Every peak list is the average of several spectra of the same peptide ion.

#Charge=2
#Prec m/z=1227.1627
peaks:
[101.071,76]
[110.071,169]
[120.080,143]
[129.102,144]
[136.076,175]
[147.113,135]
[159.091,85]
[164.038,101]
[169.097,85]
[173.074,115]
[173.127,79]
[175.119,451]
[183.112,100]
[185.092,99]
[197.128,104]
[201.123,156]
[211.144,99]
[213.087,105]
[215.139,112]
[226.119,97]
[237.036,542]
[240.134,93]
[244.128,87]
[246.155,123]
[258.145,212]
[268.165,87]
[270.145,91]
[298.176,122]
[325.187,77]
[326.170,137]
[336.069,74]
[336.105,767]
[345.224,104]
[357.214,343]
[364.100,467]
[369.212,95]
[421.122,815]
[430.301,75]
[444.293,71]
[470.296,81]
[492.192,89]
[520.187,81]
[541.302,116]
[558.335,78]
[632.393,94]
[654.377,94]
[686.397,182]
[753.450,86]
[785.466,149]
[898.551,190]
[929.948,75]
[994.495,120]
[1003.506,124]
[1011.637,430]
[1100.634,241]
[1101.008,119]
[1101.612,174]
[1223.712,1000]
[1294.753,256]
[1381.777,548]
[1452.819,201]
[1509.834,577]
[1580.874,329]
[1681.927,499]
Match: EVKC[Carbamidomethyl]VGVTAGASAPDILVQNVVAR (98%)
Modified residues: carbamidomethylation on C4
Formula: C105H181N31O34S
Bond coverage: 17 of 23
Protein: 4-hydroxy-3-methylbut-2-enyl diphosphate reductase (ispH, P62623)
Organism: Escherichia coli
Assigned peaks:
| m/z | ion |
|---|---|
| 101.071 | Imm-Q |
| 169.097 | internal AP |
| 175.119 | y1 |
| 185.092 | internal PD-CO |
| 201.123 | a2 |
| 213.087 | internal PD |
| 240.134 | internal GVT-H2O |
| 246.155 | y2 |
| 258.145 | internal GVT |
| 326.170 | internal PDI |
| 345.224 | y3 |
| 357.214 | b3 |
| 444.293 | y4 |
| 541.302 | y5-NH3 |
| 558.335 | y5 |
| 686.397 | y6 |
| 785.466 | y7 |
| 898.551 | y8 |
| 1011.637 | y9 |
| 1223.712 | y11 |
| 1294.753 | y12 |
| 1381.777 | y13 |
| 1452.819 | y14 |
| 1509.834 | y15 |
| 1580.874 | y16 |
| 1681.927 | y17 |

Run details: Material from Escherichia coli was analysed. Fragmentation was carried out by HCD.